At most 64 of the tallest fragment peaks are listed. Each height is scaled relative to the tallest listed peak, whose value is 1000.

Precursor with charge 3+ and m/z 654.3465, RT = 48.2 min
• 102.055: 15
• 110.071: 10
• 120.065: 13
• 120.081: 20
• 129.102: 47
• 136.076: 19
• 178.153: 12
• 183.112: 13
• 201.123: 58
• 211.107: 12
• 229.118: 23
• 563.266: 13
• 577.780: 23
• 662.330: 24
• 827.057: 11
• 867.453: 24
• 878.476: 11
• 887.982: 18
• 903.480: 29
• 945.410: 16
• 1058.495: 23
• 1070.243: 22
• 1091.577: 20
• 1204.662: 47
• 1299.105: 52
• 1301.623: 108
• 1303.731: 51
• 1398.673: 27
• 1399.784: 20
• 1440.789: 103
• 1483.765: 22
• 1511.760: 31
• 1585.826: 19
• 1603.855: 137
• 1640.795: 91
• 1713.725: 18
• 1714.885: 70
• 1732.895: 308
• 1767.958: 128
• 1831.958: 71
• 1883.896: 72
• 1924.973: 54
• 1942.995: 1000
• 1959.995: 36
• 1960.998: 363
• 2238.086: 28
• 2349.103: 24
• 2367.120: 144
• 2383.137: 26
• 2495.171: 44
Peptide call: EVEYHVISTFKRNPLE
Probability correct: 0.99
Alternative assignments: nothing close
Molecular formula: C89H137N23O27 | Calculated monoisotopic mass: 1960.0054 Da | Matched intensity: 37% | Backbone bonds with an ion: 7 of 15 | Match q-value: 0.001 | Observed mass: 1960.018 Da | Stretches of unproven order: S8-E16
Ions assigned:
• 102.055: 15 (a1)
• 110.071: 10 (H immonium)
• 120.065: 13 (?)
• 120.081: 20 (F immonium)
• 129.102: 47 (?)
• 136.076: 19 (Y immonium)
• 178.153: 12 (?)
• 183.112: 13 (?)
• 201.123: 58 (a2)
• 211.107: 12 (b2-H2O)
• 229.118: 23 (b2)
• 563.266: 13 (?)
• 577.780: 23 (?)
• 662.330: 24 (?)
• 827.057: 11 (?)
• 867.453: 24 (?)
• 878.476: 11 (?)
• 887.982: 18 (?)
• 903.480: 29 (?)
• 945.410: 16 (?)
• 1058.495: 23 (?)
• 1070.243: 22 (?)
• 1091.577: 20 (y9)
• 1204.662: 47 (y10)
• 1299.105: 52 (?)
• 1301.623: 108 (?)
• 1303.731: 51 (y11)
• 1398.673: 27 (?)
• 1399.784: 20 (?)
• 1440.789: 103 (y12)
• 1483.765: 22 (?)
• 1511.760: 31 (?)
• 1585.826: 19 (?)
• 1603.855: 137 (y13)
• 1640.795: 91 (?)
• 1713.725: 18 (?)
• 1714.885: 70 (y14-H2O)
• 1732.895: 308 (y14)
• 1767.958: 128 (?)
• 1831.958: 71 (y15)
• 1883.896: 72 (?)
• 1924.973: 54 (?)
• 1942.995: 1000 (?)
• 1959.995: 36 (?)
• 1960.998: 363 (precursor)
• 2238.086: 28 (?)
• 2349.103: 24 (?)
• 2367.120: 144 (?)
• 2383.137: 26 (?)
• 2495.171: 44 (?)

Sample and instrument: The sample was obtained from Bos taurus. The experiment did not involve protease digestion of the sample.